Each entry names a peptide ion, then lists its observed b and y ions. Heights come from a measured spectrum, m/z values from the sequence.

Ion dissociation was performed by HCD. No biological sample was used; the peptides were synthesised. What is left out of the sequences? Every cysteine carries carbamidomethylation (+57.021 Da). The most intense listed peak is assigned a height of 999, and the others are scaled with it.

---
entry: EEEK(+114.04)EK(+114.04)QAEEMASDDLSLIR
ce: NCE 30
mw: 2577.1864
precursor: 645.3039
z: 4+
peaks:
  175.119: 110  # y1
  201.147: 20  # y3^2
  244.663: 30  # y4^2
  259.092: 60  # b2
  288.203: 170  # y2
  301.205: 40  # y5^2
  388.135: 20  # b3
  401.287: 260  # y3
  488.319: 999  # y4
  501.230: 20  # b6^2
  601.403: 190  # y5
  630.273: 20  # b4
  716.430: 160  # y6
  729.821: 70  # b10^2
  759.316: 20  # b5
  795.341: 60  # b11^2
  830.860: 60  # b12^2
  831.457: 100  # y7
  910.446: 20  # y15^2
  918.489: 130  # y8
  1001.453: 20  # b6
  1129.512: 20  # b7
  1200.549: 20  # b8
  1202.545: 20  # b19^2

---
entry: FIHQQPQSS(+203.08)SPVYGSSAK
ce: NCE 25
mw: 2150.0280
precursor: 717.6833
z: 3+
peaks:
  147.113: 30  # y1
  392.214: 30  # y4
  398.219: 310  # b3
  404.714: 250  # y8^2
  440.227: 120  # b7^2
  448.230: 40  # y9^2
  449.235: 200  # y5
  483.743: 100  # b8^2
  526.277: 330  # b4
  612.299: 260  # y6
  654.336: 999  # b5
  808.420: 609  # y8
  879.447: 120  # b7
  895.452: 200  # y9
  966.479: 470  # b8

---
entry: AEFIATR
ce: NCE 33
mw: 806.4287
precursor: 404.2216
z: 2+
peaks:
  175.119: 310  # y1
  201.087: 400  # b2
  230.648: 10  # y4^2
  276.167: 100  # y2
  347.204: 719  # y3
  348.155: 50  # b3
  460.288: 539  # y4
  607.356: 999  # y5
  736.399: 80  # y6

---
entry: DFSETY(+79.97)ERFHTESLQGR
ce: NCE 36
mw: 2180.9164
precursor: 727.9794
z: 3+
peaks:
  175.119: 190  # y1
  232.140: 130  # y2
  263.103: 400  # b2
  350.135: 100  # b3
  360.199: 100  # y3
  473.283: 100  # y4
  560.315: 300  # y5
  615.821: 240  # y10^2
  680.342: 150  # y11^2
  689.358: 140  # y6
  790.405: 320  # y7
  801.857: 310  # y12^2
  852.380: 659  # y13^2
  916.902: 150  # y14^2
  927.464: 140  # y8
  960.418: 999  # y15^2
  1074.533: 100  # y9

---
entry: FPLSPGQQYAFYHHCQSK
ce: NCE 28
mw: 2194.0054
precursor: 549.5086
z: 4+
peaks:
  147.113: 40  # y1
  234.145: 50  # y2
  245.128: 50  # b2
  330.150: 20  # y5^2
  358.213: 50  # b3
  362.203: 20  # y3
  393.178: 20  # y9^3
  398.680: 70  # y6^2
  445.245: 410  # b4
  447.533: 40  # y10^3
  480.211: 140  # y7^2
  522.234: 100  # y4
  542.297: 20  # b5
  553.745: 380  # y8^2
  584.263: 90  # y14^3
  589.264: 849  # y9^2
  599.319: 270  # b6
  613.274: 20  # y15^3
  659.293: 170  # y5
  670.796: 999  # y10^2
  683.320: 10  # y17^3
  727.377: 190  # b7
  734.825: 260  # y11^2
  796.352: 130  # y6
  855.436: 150  # b8
  875.891: 30  # y14^2
  919.407: 20  # y15^2
  959.415: 80  # y7
  1106.484: 30  # y8
  1177.521: 20  # y9

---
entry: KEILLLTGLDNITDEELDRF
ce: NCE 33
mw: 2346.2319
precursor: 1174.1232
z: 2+
peaks:
  258.145: 420  # b2
  322.187: 749  # y2
  371.229: 999  # b3
  437.214: 80  # y3
  484.313: 889  # b4
  550.298: 200  # y4
  597.397: 979  # b5
  679.341: 220  # y5
  710.481: 500  # b6
  808.384: 709  # y6
  811.529: 230  # b7
  868.550: 130  # b8
  923.411: 130  # y7
  981.634: 90  # b9
  1024.458: 310  # y8
  1096.661: 60  # b10
  1137.542: 100  # y9
  1210.704: 20  # b11
  1251.585: 450  # y10
  1323.788: 20  # b12
  1366.612: 230  # y11
  1479.696: 60  # y12
  1536.718: 140  # y13
  1637.765: 60  # y14

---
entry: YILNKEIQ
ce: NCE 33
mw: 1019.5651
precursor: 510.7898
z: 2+
peaks:
  147.076: 360  # y1
  260.160: 100  # y2
  277.155: 400  # b2
  381.213: 40  # b6^2
  517.298: 200  # y4
  631.341: 310  # y5
  744.425: 999  # y6
  761.419: 140  # b6
  857.509: 100  # y7
  874.503: 60  # b7

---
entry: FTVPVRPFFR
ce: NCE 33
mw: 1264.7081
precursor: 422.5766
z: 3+
peaks:
  175.119: 180  # y1
  249.123: 90  # b2
  411.243: 30  # y6^2
  459.769: 999  # y7^2
  509.303: 579  # y8^2
  559.827: 539  # y9^2
  566.309: 170  # y4
  918.531: 30  # y7
  944.535: 20  # b8

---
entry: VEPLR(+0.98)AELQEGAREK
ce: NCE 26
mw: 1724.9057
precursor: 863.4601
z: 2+
peaks:
  229.118: 40  # b2
  326.171: 20  # b3
  432.257: 10  # y3
  439.255: 30  # b4
  560.315: 50  # y5
  644.336: 30  # y11^2
  667.377: 10  # b6
  689.358: 40  # y6
  749.405: 999  # y13^2
  796.420: 10  # b7
  813.926: 30  # y14^2
  817.416: 40  # y7
  909.504: 10  # b8
  930.500: 50  # y8
  1059.543: 60  # y9
  1130.580: 150  # y10
  1287.665: 20  # y11
  1497.802: 20  # y13